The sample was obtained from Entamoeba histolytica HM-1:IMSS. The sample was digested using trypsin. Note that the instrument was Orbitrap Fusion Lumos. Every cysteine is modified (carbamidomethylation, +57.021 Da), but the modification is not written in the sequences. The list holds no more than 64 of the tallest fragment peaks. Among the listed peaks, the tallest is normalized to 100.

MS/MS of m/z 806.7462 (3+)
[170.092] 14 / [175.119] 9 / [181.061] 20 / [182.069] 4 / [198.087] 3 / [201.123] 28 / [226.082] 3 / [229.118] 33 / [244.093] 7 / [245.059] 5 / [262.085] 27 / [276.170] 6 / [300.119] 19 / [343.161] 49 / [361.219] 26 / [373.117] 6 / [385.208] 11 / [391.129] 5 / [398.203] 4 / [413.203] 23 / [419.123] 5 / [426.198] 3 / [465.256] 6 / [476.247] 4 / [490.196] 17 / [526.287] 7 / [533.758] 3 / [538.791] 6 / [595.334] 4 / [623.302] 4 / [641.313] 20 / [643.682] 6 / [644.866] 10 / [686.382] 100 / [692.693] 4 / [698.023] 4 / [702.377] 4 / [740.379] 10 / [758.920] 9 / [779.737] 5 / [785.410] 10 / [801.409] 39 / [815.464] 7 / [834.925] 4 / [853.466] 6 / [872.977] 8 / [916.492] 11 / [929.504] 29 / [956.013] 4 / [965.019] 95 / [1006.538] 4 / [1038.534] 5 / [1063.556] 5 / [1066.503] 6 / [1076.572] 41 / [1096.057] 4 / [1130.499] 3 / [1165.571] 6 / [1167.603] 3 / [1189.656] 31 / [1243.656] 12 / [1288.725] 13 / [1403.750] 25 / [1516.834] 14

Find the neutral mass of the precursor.
2417.217 Da, from (m/z − 1.00728) × 3.

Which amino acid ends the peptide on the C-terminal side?
R (arginine).

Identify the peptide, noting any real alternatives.
VENM[Oxidation]PSDIIDVLFKDPIDSVR
Confidence: firm

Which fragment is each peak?
175.119 = y(1) | 201.123 = a(2) | 226.082 = internal EN-H2O | 229.118 = b(2) | 244.093 = internal EN | 262.085 = internal NM[Oxidation] | 276.170 = internal FK | 300.119 = internal PSD | 343.161 = b(3) | 361.219 = y(3) | 373.117 = internal ENM[Oxidation]-H2O | 391.129 = internal ENM[Oxidation] | 413.203 = internal PSDI | 426.198 = b(4)-CH4SO | 465.256 = y(8)^2 | 476.247 = y(4) | 490.196 = b(4) | 526.287 = internal PSDII | 538.791 = y(9)^2 | 595.334 = y(10)^2 | 641.313 = internal PSDIID | 644.866 = y(11)^2 | 686.382 = y(6) | 692.693 = y(18)^3 | 702.377 = y(12)^2 | 758.920 = y(13)^2 | 785.410 = prec-CH4SO^3 | 801.409 = y(7) | 815.464 = y(14)^2 | 872.977 = y(15)^2 | 916.492 = y(16)^2 | 929.504 = y(8) | 956.013 = y(17)-H2O^2 | 965.019 = y(17)^2 | 1006.538 = y(18)-CH4SO^2 | 1038.534 = y(18)^2 | 1066.503 = b(10)-CH4SO | 1076.572 = y(9) | 1130.499 = b(10) | 1165.571 = b(11)-CH4SO | 1189.656 = y(10) | 1288.725 = y(11) | 1403.750 = y(12) | 1516.834 = y(13)